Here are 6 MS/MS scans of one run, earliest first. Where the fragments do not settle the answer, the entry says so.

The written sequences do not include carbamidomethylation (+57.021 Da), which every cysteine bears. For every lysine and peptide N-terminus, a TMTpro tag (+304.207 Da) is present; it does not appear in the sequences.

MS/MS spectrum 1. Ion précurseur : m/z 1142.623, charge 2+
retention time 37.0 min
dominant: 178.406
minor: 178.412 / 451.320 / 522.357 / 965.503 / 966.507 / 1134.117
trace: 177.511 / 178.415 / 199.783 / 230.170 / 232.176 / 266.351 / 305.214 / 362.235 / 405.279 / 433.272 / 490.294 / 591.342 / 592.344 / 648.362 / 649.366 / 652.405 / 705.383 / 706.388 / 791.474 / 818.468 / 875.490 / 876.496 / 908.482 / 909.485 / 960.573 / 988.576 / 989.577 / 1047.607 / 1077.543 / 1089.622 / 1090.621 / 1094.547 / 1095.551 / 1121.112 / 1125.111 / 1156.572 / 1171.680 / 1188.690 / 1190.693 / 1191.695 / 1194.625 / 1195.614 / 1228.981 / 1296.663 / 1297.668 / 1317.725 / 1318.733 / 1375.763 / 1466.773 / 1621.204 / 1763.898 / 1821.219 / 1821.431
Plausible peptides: none found
Part of the spectrum fits: GAGTGGLGLTVEGPCEAK [z=2] - b2 433.272, y1 451.320, b3 490.294, y2 522.357, b4 591.342, b5 648.362, b6 705.383, b7 818.468, b8 875.490, y5 908.482, y6 965.503, b9 988.576, b10 1089.622, y7 1094.547, b11 1188.690, b12 1317.725

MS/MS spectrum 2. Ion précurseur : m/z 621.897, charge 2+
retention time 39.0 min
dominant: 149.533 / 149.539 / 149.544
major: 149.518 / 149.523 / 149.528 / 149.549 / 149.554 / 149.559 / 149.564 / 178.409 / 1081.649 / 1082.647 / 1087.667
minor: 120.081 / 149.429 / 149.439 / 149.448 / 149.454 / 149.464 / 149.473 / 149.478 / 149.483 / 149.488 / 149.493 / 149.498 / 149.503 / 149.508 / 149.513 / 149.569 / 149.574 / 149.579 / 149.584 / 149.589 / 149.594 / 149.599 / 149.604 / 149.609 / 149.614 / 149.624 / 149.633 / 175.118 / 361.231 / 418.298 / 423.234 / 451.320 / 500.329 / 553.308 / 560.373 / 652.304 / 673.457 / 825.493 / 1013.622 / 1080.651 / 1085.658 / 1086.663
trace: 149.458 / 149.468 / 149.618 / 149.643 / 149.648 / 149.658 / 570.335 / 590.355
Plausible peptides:
1. LAALPQGLR (prob. 0.45)
Annotation:
| m/z | ion |
|---|---|
| 673.457 | b4 |
| 175.118 | y1 |
| 825.493 | y8 |
| 418.298 | b1 |
| 560.373 | b3 |
| 553.308 | y5-NH3 |
| 570.335 | y5 |

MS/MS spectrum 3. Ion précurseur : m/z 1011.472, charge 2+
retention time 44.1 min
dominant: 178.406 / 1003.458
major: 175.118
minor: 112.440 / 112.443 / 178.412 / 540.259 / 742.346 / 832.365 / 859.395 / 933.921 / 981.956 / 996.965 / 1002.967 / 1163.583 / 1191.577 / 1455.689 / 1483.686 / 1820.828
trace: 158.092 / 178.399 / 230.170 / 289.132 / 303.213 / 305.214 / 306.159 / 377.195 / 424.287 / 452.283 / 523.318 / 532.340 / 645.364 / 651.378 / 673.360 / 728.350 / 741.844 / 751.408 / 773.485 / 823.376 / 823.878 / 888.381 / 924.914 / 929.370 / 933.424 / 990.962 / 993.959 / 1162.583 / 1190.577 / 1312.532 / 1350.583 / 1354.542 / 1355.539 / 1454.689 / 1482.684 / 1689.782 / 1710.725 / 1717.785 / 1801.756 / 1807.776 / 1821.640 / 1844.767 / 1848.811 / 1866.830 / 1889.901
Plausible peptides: not identified

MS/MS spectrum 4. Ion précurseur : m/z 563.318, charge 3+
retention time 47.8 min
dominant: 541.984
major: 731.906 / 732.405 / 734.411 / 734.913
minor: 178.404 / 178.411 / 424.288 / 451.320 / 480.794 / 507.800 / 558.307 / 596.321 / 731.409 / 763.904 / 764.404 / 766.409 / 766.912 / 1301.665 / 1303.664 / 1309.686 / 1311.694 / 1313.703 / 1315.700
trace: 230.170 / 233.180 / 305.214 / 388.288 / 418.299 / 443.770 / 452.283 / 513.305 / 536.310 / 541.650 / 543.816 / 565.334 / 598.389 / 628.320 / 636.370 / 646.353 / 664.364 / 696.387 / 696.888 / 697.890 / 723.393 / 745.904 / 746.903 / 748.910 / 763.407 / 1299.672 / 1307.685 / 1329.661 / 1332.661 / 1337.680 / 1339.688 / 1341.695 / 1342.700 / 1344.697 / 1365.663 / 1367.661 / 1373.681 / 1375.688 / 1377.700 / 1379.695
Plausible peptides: none found

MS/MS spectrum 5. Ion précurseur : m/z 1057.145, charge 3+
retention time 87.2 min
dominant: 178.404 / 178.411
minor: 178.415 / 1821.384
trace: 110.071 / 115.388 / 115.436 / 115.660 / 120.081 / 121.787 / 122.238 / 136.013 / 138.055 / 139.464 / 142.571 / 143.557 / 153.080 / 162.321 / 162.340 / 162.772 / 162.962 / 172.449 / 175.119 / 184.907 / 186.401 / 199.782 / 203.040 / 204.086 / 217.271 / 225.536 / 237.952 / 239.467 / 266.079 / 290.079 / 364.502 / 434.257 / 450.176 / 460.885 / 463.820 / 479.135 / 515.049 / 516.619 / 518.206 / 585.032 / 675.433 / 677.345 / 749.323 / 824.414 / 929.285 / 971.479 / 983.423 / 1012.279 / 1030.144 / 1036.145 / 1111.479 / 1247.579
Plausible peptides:
1. EQDFFFELDAM(ox)DHLQSFIADCDR (prob. 0.90)
Calculated mass: 3168.4129 Da
Annotation:
| m/z | ion |
|---|---|
| 120.081 | imm(F) |
| 1111.479 | y9 |
| 175.119 | y1 |
| 434.257 | b1 |
| 971.479 | b5 |
| 824.414 | b4 |
| 983.423 | y8 |
| 1247.579 | b7 |
| 450.176 | y3 |
| 749.323 | y6 |
| 677.345 | b3 |
| 110.071 | imm(H) |

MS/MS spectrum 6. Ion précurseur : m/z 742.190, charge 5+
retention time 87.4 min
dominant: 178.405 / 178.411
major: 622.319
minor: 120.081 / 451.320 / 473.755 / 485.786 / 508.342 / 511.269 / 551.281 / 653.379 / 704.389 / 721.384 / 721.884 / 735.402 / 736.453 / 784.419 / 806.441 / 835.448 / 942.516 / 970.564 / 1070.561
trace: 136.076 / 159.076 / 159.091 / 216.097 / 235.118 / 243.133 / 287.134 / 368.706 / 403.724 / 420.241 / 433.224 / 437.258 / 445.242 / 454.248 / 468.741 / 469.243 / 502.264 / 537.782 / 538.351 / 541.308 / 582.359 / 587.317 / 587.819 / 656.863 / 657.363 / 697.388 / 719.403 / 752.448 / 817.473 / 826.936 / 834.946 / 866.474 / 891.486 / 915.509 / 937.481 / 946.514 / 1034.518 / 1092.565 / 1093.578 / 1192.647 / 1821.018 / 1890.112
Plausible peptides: no reliable match

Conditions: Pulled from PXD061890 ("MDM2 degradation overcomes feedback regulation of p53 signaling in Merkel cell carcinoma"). Sample source (organism): Homo sapiens. Proteolysis was carried out with trypsin. Instrument used: Orbitrap Fusion Lumos. Fragmentation used: HCD.